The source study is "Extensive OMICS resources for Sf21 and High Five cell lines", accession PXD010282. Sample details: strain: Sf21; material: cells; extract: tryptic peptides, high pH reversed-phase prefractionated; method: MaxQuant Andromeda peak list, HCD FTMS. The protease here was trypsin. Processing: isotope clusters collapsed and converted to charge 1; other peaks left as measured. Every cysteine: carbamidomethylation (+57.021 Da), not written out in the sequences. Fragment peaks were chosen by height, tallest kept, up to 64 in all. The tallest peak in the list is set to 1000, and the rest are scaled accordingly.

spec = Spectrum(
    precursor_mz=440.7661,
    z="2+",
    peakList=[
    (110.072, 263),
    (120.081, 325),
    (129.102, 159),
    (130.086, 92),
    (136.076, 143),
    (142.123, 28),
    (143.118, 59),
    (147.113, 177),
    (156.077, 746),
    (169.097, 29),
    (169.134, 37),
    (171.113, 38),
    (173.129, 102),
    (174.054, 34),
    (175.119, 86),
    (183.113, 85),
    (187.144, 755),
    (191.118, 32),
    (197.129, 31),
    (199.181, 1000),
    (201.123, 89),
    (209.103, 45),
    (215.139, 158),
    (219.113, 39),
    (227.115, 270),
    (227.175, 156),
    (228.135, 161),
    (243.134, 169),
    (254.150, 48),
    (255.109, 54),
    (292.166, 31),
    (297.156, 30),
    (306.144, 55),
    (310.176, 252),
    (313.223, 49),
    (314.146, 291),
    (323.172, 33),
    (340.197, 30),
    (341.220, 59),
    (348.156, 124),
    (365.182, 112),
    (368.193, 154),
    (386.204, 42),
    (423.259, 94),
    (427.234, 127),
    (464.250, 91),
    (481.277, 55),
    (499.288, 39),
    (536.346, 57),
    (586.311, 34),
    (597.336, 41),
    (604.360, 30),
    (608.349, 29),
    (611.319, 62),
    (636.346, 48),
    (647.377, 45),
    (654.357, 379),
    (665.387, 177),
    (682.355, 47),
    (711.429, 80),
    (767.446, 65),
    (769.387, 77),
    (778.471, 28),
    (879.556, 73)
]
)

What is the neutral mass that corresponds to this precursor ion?
Subtract 1.00728 from the m/z and multiply the result by 2: 879.518 Da.

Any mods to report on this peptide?
No, nothing to report.

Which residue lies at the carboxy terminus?
Histidine, i.e. H.

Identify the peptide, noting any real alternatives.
{"IIGGLLSAH": "99%"}

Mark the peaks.
imm(H) (110.072), int(IG-CO) (143.118), y1 (156.077), int(IG) (171.113), int(LS-CO) (173.129), int(LS-H2O) (183.113), a2 (199.181), int(LS) (201.123), y2-H2O (209.103), y2 (227.115), b2 (227.175), int(IGG) (228.135), a4 (313.223), y3 (314.146), b4 (341.220), y4 (427.234), y6 (597.336), y7-H2O (636.346), y7 (654.357), y8 (767.446)
Another precursor seems to contribute: TLELLYK (2+, m/z 440.26): y1 (147.113), b2 (215.139), y2 (310.176), y3 (423.259), y4 (536.346), y5 (665.387), y6 (778.471)